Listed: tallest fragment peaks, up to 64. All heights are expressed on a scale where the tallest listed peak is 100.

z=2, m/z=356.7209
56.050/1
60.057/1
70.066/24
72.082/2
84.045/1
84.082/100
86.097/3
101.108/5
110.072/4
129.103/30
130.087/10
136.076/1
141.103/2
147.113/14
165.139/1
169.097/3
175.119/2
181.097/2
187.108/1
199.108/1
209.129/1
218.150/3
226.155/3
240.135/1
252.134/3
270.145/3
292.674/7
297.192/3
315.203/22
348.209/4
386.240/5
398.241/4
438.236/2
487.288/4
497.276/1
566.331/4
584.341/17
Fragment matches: 147.113 y(1), 218.150 y(2), 315.203 y(3), 386.240 y(4), 487.288 y(5), 584.341 y(6), 292.674 y(6)^2, 226.155 b(2), 398.241 b(4), 566.331 b(6), 129.103 y(1)-H2O, 130.087 y(1)-NH3, 297.192 y(3)-H2O, 209.129 b(2)-NH3, 101.108 a(1), 348.209 prec-NH3^2, 141.103 internal AP-CO, 169.097 internal AP, 181.097 internal PT-H2O, 199.108 internal PT, 240.135 internal APA, 252.134 internal PTA-H2O, 270.145 internal PTA, 438.236 internal PTAPA, 70.066 imm. P, 84.082 imm. K-NH3
Proposed peptide: KPTAPAK
Chance of being right: 99%
Modified residues: none; Chemical formula: C32H57N9O9; Calculated mass: 711.4279 Da; Precursor mass error: -0.9 ppm; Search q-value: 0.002; Measured neutral mass: 711.427 Da

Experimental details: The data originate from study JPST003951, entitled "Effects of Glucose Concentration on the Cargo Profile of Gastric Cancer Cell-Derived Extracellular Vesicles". Origin (species): Mus musculus. The sample: strain: GAN-KP gastric cancer cells; material: extracellular vesicles from conditioned medium. The protease used was trypsin. Instrument | Q Exactive.